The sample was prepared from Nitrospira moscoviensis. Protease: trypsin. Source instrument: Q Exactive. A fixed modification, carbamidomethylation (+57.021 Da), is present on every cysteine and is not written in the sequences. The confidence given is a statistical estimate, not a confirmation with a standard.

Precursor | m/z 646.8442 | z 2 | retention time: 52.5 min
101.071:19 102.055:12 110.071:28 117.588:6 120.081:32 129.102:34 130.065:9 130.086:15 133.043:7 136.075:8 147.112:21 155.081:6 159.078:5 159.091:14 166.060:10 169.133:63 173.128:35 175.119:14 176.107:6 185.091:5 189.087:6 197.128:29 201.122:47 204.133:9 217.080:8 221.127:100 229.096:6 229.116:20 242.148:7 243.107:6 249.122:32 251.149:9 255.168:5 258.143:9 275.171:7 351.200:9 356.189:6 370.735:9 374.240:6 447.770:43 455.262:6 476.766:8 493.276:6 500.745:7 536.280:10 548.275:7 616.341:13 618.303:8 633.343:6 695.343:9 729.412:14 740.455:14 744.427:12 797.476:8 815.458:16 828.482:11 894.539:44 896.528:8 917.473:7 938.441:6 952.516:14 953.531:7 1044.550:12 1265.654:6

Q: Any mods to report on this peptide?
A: The answer is no.

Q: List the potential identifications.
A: TFSEVLNQVQK
Assignment confidence: 0.99

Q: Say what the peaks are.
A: 101.071 = imm Q | 102.055 = imm E | 120.081 = imm F | 129.102 = y1-H2O | 130.086 = y1-NH3 | 147.112 = y1 | 221.127 = a2 | 249.122 = b2 | 258.143 = y2-NH3 | 275.171 = y2 | 356.189 = internal-LNQ | 374.240 = y3 | 455.262 = internal-VLNQ | 616.341 = y5 | 729.412 = y6 | 828.482 = y7 | 1044.550 = y9

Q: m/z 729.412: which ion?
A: It is y6 at m/z 729.412: the last 6 residues (LNQVQK), charge 1+.